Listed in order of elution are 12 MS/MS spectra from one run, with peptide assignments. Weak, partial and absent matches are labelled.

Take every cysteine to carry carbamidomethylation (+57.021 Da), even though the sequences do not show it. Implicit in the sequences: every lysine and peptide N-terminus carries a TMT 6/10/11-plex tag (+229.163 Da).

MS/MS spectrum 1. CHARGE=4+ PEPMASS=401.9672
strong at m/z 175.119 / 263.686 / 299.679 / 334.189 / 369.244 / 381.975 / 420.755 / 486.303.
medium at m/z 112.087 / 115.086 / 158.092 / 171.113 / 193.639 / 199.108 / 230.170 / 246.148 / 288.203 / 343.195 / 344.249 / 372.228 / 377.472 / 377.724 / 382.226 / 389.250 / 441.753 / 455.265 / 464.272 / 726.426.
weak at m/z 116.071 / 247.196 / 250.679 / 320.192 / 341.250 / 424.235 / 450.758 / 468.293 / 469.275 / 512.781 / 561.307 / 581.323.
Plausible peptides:
1) RPDS(ph)PTRPTLR: 99%
Mods: phosphorylation on S4 | Mass error: -0.1 ppm | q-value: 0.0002 | Order not fixed by the main ion series: P2-D3, T6-R7
Peaks accounted for: immonium R-NH3 112.087 | y1-NH3 158.092 | internal PT-CO 171.113 | y1 175.119 | b1++ 193.639 | internal PT 199.108 | intact tag 230.170 | y2 288.203 | b3++ 299.679 | b4-H3PO4++ 334.189 | y6++ 372.228 | parent-H3PO4++++ 377.472 | parent-H3PO4++++ isotope 377.724 | y3 389.250 | y7++ 420.755 | y8-H3PO4++ 455.265 | y4-H2O 468.293 | y4-NH3 469.275 | y4 486.303 | y9-H3PO4++ 512.781 | y10-H3PO4++ 561.307 | b3-NH3 581.323 | y6-NH3 726.426

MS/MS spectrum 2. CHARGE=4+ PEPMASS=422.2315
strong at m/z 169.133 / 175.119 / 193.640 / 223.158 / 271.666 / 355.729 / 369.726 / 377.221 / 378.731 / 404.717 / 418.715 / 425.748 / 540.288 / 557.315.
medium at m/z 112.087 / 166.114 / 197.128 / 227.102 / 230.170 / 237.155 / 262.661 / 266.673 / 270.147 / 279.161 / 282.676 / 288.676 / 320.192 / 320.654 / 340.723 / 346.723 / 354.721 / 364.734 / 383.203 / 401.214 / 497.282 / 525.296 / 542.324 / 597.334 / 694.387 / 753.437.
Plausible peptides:
1) RSS(ph)PVPPVPERR: 95%
2) RS(ph)SPVPPVPERR: 5%
Mods: phosphorylation on S3 | Mass error: -0.5 ppm | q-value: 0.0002 | Order not fixed by the main ion series: P4-V5, P7-V8, P9-E10
Peaks accounted for for the first candidate: immonium R-NH3 112.087 | y2++ 166.114 | internal PV-CO 169.133 | y1 175.119 | b1++ 193.640 | internal PV 197.128 | internal PE 227.102 | intact tag 230.170 | b2++ 237.155 | b3-H3PO4++ 271.666 | y4++ 279.161 | b4-H3PO4++ 320.192 | b3++ 320.654 | b5-H3PO4++ 369.726 | y6++ 377.221 | internal PER 383.203 | b5++ 418.715 | y7++ 425.748 | y4-NH3 540.288 | b3-H3PO4 542.324 | y4 557.315 | y6 753.437

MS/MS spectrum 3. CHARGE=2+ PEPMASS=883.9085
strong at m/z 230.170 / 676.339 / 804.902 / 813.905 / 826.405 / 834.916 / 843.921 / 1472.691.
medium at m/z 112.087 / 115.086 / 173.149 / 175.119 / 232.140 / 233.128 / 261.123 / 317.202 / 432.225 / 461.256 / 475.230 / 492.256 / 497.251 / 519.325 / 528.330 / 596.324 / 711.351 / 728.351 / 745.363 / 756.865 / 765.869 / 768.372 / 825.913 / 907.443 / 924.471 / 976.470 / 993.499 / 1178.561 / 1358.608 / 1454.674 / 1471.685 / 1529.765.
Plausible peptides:
1) SGSYSGRS(ph)PSPYGR: 99%
Mods: phosphorylation on S8 | Mass error: +2.1 ppm | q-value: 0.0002 | Order not fixed by the main ion series: G2-S3, Y4-S5, P9-S10, P11-Y12
Peaks accounted for: immonium R-NH3 112.087 | y1 175.119 | intact tag 230.170 | y2 232.140 | b1 317.202 | b3 461.256 | y4-NH3 475.230 | y4 492.256 | b8-H3PO4++ 497.251 | y6 676.339 | b5 711.351 | y7-H3PO4 745.363 | b6 768.372 | parent-H3PO4++ 834.916 | b7-NH3 907.443 | b7 924.471 | b8-H3PO4 993.499

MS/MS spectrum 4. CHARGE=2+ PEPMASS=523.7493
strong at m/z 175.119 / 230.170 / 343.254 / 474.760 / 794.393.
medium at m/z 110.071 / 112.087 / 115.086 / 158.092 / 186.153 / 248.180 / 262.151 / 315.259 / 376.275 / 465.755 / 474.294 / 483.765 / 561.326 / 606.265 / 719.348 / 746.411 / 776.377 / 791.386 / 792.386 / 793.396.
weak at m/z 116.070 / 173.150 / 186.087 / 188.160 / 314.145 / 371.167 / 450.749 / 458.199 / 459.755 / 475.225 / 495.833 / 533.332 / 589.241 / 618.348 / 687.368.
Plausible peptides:
1) LMSGS(ph)SR: 95%
Mods: phosphorylation on S5 | Mass error: +1.0 ppm | Order not fixed by the main ion series: none
Peaks accounted for: immonium R-NH3 112.087 | y1-NH3 158.092 | y1 175.119 | intact tag 230.170 | y2 262.151 | a1 315.259 | b1 343.254 | b2 474.294 | parent-H3PO4++ 474.760 | y5-H3PO4 475.225 | a3 533.332 | b3 561.326 | y6-H3PO4 606.265 | b4 618.348 | b5-H3PO4 687.368

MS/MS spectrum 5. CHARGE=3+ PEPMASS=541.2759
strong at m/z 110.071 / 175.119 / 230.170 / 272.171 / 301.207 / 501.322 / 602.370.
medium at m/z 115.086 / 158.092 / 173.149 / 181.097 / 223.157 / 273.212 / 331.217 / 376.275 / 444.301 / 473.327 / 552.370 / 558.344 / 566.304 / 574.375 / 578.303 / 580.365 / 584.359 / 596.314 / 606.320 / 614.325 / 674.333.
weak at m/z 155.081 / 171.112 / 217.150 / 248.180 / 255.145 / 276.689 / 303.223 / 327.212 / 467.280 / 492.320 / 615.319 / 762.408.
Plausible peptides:
1) TLGTPT(ph)QPGSTPR: 55%
2) TLGTPTQPGST(ph)PR: 35%
3) TLGTPTQPGS(ph)TPR: 10%
Peaks accounted for for the first candidate: y1-NH3 158.092 | y1 175.119 | intact tag 230.170 | y2-NH3 255.145 | y2 272.171 | a1 303.223 | b1 331.217 | b2 444.301 | a3 473.327 | b3 501.322 | a4 574.375 | b4-H2O 584.359 | y6-H2O 596.314 | b4 602.370 | y6 614.325

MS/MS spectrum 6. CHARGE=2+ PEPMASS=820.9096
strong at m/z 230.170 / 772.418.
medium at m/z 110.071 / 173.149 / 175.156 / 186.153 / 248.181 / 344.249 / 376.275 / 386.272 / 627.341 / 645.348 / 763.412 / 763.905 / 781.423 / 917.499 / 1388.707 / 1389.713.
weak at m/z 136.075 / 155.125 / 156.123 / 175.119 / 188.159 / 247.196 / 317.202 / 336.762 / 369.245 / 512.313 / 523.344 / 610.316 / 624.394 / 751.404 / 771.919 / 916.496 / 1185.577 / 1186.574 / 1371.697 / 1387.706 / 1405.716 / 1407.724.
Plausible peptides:
1) RGS(ph)DYETFK: 90%
2) RGSDY(ph)ETFK: 10%
Mods: phosphorylation on S3 | Mass error: +2.0 ppm | Order not fixed by the main ion series: G2-D4, Y5-E6
Peaks accounted for for the first candidate: immonium Y 136.075 | intact tag 230.170 | y1 376.275 | b1 386.272 | b3-H3PO4 512.313 | y2 523.344 | y3 624.394 | b4-H3PO4 627.341 | parent-H3PO4++ 771.919 | y5 916.496 | y5 isotope 917.499

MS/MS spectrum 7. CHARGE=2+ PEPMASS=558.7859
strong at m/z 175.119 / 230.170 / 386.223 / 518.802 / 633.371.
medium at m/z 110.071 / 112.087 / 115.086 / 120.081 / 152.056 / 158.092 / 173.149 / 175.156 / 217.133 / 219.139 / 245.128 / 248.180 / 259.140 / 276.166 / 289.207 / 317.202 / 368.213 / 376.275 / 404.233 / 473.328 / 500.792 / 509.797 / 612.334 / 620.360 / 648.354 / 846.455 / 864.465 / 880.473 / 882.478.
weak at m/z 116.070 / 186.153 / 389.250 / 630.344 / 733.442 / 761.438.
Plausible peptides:
1) SS(ph)PFLTR: 99%
Mods: phosphorylation on S2 | Mass error: -0.6 ppm | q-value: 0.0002 | Order not fixed by the main ion series: P3-F4
Peaks accounted for: immonium R-NH3 112.087 | immonium F 120.081 | y1-NH3 158.092 | y1 175.119 | intact tag 230.170 | y2-NH3 259.140 | y2 276.166 | a1 289.207 | b1 317.202 | b2-H3PO4 386.223 | y3 389.250 | parent-H3PO4++ 509.797 | b4-H3PO4 630.344 | y5 633.371

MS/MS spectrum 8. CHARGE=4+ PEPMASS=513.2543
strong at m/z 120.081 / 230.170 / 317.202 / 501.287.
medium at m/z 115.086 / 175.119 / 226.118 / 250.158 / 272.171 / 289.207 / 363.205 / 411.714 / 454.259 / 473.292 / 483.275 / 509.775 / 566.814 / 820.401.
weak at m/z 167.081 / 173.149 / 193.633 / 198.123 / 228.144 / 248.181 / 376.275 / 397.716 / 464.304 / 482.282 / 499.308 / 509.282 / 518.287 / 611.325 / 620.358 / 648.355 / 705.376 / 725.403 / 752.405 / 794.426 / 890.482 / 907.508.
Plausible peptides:
1) SPSFGDPQLS(ph)PEARPR: 99%
Mods: phosphorylation on S10 | Mass error: -0.1 ppm | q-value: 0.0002 | Order not fixed by the main ion series: P2-S3, P7-S10, P11-E12, A13-R14
Peaks accounted for: immonium F 120.081 | y1 175.119 | internal PQ-CO 198.123 | internal PQ 226.118 | internal AR 228.144 | intact tag 230.170 | y4++ 250.158 | y2 272.171 | a1 289.207 | b1 317.202 | y6++ 363.205 | y7-H3PO4++ 397.716 | y8-H3PO4++ 454.259 | a3 473.292 | y4-NH3 482.282 | b3-H2O 483.275 | y4 499.308 | b3 501.287 | y9-H3PO4++ 518.287 | y10-H3PO4++ 566.814 | y5-NH3 611.325 | a4 620.358 | b4 648.355 | b5 705.376 | y6 725.403 | y7-H3PO4 794.426 | b6 820.401 | y8-H3PO4 907.508

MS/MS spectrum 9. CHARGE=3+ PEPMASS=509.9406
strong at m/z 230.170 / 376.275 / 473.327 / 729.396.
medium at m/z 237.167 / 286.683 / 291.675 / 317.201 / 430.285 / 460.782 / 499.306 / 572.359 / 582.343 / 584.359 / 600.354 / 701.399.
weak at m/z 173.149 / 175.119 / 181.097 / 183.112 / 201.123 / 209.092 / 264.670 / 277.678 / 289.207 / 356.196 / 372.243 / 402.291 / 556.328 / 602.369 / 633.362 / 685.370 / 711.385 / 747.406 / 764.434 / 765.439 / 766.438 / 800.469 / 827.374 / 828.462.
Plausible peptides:
1) SLS(ph)TEVEPK: 80%
2) SLST(ph)EVEPK: 20%
Peaks accounted for for the first candidate: intact tag 230.170 | y2++ 237.167 | a1 289.207 | b1 317.201 | y1 376.275 | a2 402.291 | b2 430.285 | y2 473.327 | b3-H3PO4 499.306 | y3-H2O 584.359 | b4-H3PO4 600.354 | y3 602.369 | b5-H3PO4 729.396 | b5 827.374 | b6-H3PO4 828.462

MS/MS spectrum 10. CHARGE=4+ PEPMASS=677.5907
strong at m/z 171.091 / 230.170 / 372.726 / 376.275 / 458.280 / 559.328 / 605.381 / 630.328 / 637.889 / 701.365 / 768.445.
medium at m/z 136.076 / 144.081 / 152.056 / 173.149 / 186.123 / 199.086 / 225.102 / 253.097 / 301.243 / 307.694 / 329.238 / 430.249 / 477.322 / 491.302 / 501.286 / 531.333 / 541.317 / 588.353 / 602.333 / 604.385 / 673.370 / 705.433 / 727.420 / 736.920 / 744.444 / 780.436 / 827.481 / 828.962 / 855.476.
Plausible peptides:
1) VETVS(ph)QPSES(ph)PKDTIDK: 90%
2) VETVS(ph)QPS(ph)ESPKDTIDK: 5%
Mods: phosphorylation on S5 and phosphorylation on S10 | Mass error: -1.4 ppm | Order not fixed by the main ion series: V4-S10, P11-D13
Peaks accounted for for the first candidate: intact tag 230.170 | a1 301.243 | b1 329.238 | y1 376.275 | b2 458.280 | y2 491.302 | a3 531.333 | b3-H2O 541.317 | b3 559.328 | y3 604.385 | y7++ 637.889 | y4 705.433 | b5-H3PO4 727.420 | y9-H3PO4++ 736.920 | y10-H3PO4++ 780.436 | y11-H3PO4++ 828.962 | b6-H3PO4 855.476

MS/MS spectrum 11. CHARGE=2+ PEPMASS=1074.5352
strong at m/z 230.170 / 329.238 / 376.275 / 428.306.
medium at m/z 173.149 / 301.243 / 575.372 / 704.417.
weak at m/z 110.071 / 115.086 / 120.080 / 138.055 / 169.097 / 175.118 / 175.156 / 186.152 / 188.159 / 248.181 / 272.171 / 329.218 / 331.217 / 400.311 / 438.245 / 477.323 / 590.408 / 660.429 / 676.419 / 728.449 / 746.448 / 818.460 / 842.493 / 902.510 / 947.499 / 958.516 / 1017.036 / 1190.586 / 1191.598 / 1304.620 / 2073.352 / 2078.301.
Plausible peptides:
1) VVFENEQDNSS(ph)LTK: 60%
2) VVFENEQDNS(ph)SLTK: 40%
Peaks accounted for for the first candidate: immonium F 120.080 | intact tag 230.170 | a1 301.243 | b1 329.238 | y1 376.275 | a2 400.311 | b2 428.306 | y2 477.323 | b3 575.372 | y3 590.408 | a4 676.419 | b4 704.417 | b5 818.460 | b6 947.499 | b8 1190.586 | b8 isotope 1191.598 | b9 1304.620

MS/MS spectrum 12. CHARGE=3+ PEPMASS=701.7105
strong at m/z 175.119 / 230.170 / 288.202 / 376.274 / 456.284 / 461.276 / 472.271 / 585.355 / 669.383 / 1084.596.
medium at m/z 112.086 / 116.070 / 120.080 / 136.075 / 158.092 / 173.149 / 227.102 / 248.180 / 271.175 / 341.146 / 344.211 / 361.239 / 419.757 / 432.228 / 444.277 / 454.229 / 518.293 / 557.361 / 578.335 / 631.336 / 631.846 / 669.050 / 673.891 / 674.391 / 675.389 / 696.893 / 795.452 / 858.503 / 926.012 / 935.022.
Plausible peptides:
1) NQIPRT(ph)PENLITEIR: 99%
Mods: phosphorylation on T6 | Mass error: +0.4 ppm | Order not fixed by the main ion series: P4-R5, P7-E8, N9-I11, T12-E13
Peaks accounted for: immonium R-NH3 112.086 | y1-NH3 158.092 | y1 175.119 | internal PE 227.102 | intact tag 230.170 | y2-NH3 271.175 | y2 288.202 | internal PEN 341.146 | b1 344.211 | b5++ 419.757 | a2 444.277 | internal PENL 454.229 | b6-H3PO4++ 461.276 | b2 472.271 | y4 518.293 | a3 557.361 | b3 585.355 | parent-H3PO4+++ 669.050 | y7 858.503 | y9 1084.596

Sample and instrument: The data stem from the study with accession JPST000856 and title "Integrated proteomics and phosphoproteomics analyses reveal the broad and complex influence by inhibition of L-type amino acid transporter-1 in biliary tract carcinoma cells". Taxon: Homo sapiens. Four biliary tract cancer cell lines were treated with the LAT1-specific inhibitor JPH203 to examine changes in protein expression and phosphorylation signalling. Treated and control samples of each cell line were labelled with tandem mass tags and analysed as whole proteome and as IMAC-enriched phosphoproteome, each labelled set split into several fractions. The sample: strain: HuCCT1; material: biliary tract cancer cells; extract: IMAC phosphopeptide enrichment. The digesting enzyme was trypsin. The data come from Q Exactive.